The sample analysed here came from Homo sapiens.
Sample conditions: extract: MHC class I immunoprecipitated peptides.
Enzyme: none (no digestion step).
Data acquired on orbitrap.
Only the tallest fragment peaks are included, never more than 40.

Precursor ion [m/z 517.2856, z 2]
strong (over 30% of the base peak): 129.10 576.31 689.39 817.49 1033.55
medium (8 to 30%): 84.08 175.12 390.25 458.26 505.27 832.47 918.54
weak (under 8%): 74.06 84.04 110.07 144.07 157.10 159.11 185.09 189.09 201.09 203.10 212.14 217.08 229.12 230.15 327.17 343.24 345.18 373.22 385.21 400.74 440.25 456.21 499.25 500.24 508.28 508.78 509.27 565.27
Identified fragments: y1 +R at 175.12, y3 +SK at 390.25, y4 +D at 505.27, y5 +A at 576.31, y6 +I at 689.39, y7 +K at 817.49, y8 +T at 918.54, b2 +DT at 217.08, b3 +K at 345.18, b4 +I at 458.26, y3-NH3 at 373.22, y7-NH3++ at 400.74, b3-H2O at 327.17, b4-H2O at 440.25, a2 at 189.09, precursor-H2O++ at 508.28, int TK-H2O at 212.14, int TK at 230.15, int TKI at 343.24, imm(T) at 74.06, imm(K-NH3) at 84.08
Peptide call: DTKIADSKR
Match probability: 0.99
Chemical formula: C42H76N14O16
Theoretical neutral mass: 1032.5564 Da
Mass error: +0.3 ppm
Share of listed intensity explained: 57%
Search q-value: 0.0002
From protein: Flotillin-2 (FLOT2, Q14254)
Taxon: Homo sapiens
Stretches of unproven order: S7-K8